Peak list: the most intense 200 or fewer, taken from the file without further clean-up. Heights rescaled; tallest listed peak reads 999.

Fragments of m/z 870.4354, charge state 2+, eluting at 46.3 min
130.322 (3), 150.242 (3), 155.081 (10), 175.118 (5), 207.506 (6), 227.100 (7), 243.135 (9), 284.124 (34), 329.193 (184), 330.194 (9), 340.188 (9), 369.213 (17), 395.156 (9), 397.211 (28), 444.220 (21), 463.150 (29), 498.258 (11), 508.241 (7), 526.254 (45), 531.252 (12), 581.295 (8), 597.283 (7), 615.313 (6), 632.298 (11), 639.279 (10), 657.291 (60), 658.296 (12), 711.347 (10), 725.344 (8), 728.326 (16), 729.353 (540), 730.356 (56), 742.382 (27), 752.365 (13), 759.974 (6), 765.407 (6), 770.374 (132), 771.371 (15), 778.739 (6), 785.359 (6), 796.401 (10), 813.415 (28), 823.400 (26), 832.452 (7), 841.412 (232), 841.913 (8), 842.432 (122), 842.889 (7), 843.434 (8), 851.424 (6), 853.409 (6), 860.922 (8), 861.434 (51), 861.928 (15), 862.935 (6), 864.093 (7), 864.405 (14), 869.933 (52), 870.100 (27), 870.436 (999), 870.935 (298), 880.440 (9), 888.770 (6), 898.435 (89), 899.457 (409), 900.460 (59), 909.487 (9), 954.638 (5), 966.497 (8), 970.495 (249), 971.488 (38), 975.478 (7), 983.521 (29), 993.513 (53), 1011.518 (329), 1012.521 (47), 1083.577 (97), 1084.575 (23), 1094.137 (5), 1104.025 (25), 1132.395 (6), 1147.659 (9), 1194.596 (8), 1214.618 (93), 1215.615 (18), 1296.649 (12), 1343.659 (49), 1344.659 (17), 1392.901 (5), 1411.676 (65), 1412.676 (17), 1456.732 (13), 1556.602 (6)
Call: GPELEMLAGLPTSDPGR - confident
Chemical formula: C74H122N20O26S | Calculated mass: 1738.8560 Da | Mass error: +0.2 ppm | Intensity explained: 91% | Bond coverage: 14 of 16 | Precursor neutral mass: 1738.856 Da
Peak annotations:
175.118 y(1)
329.193 y(3)
444.220 y(4)
531.252 y(5)
632.298 y(6)
729.353 y(7)
842.432 y(8)
899.457 y(9)
970.495 y(10)
1083.577 y(11)
1214.618 y(12)
1343.659 y(13)
155.081 b(2)
284.124 b(3)
397.211 b(4)
526.254 b(5)
657.291 b(6)
770.374 b(7)
841.412 b(8)
898.435 b(9)
1011.518 b(10)
1296.649 b(13)
1411.676 b(14)
711.347 y(7)-H2O
508.241 b(5)-H2O
639.279 b(6)-H2O
752.365 b(7)-H2O
823.400 b(8)-H2O
993.513 b(10)-H2O
369.213 a(4)
498.258 a(5)
742.382 a(7)
813.415 a(8)
983.521 a(10)
861.434 precursor-H2O²⁺
870.436 precursor²⁺
243.135 int. EL
340.188 int. PEL
330.194 y(3) iso1
658.296 b(6) iso1
730.356 y(7) iso1
771.371 b(7) iso1
843.434 y(8) iso1
861.928 precursor-H2O²⁺ iso1
870.935 precursor²⁺ iso1
900.460 y(9) iso1
1012.521 b(10) iso1
1084.575 y(11) iso1
1215.615 y(12) iso1
1344.659 y(13) iso1
1412.676 b(14) iso1

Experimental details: The technique used to fragment the peptides was HCD. The sample consists of synthetic peptides.